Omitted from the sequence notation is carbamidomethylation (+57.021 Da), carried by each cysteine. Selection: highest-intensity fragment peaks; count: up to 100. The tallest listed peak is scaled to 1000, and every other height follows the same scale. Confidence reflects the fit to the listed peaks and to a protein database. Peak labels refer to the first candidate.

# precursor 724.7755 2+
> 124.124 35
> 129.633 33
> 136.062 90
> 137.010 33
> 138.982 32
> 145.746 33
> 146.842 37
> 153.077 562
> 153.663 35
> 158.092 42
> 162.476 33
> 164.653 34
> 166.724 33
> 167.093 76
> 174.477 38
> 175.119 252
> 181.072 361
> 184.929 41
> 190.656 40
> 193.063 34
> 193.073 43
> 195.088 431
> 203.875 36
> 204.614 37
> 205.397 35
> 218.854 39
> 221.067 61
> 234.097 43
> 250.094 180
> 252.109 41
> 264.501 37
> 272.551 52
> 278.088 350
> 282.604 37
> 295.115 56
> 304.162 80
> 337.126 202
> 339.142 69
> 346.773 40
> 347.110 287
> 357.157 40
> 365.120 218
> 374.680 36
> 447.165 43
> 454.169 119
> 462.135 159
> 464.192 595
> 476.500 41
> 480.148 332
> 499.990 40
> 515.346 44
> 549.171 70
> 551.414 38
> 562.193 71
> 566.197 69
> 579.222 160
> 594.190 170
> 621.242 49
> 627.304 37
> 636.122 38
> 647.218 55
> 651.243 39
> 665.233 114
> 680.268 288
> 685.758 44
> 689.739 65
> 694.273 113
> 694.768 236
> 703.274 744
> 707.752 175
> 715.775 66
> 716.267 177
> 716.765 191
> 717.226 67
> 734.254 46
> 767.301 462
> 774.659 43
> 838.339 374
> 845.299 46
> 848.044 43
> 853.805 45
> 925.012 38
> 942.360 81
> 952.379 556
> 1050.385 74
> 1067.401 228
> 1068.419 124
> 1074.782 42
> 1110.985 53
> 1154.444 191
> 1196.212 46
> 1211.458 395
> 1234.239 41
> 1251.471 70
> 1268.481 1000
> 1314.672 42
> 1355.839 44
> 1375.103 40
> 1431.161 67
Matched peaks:
175.119,y1 +R
304.162,y2 +E
464.192,y3 +C
579.222,y4 +D
680.268,y5 +T
767.301,y6 +S
838.339,y7 +A
952.379,y8 +N
1067.401,y9 +D
1154.444,y10 +S
1211.458,y11 +G
1268.481,y12 +G
181.072,b1 +[Carbamyl]-H
295.115,b3 +GG
158.092,y1-NH3
447.165,y3-NH3
562.193,y4-NH3
1050.385,y9-NH3
594.190,b6-NH3
665.233,b7-NH3
153.077,a1
715.775,precursor-H2O^2
716.267,precursor-NH3^2
716.765,precursor-NH3^2 isotope
Match: [Carbamyl]-HGGSDNASTDCER
Confidence: very high
Modifications: carbamylation on the N-terminus
Molecular formula: C52H81N21O26S
Precursor mass error: -1.2 ppm
From protein: Nardilysin (NRDC, O43847)
Location: 259-271
Neutral mass: 1447.536 Da
Order taken from the database: none

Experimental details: Taxon: Homo sapiens. Sample details: clinical group: histologically normal; time: adult; material: monocytes; extract: basic reversed-phase peptide fractionation; method: basic reversed-phase fractionation, LTQ Orbitrap Elite; fraction: 21. Protein digestion was performed with trypsin. Dissociation method: HCD.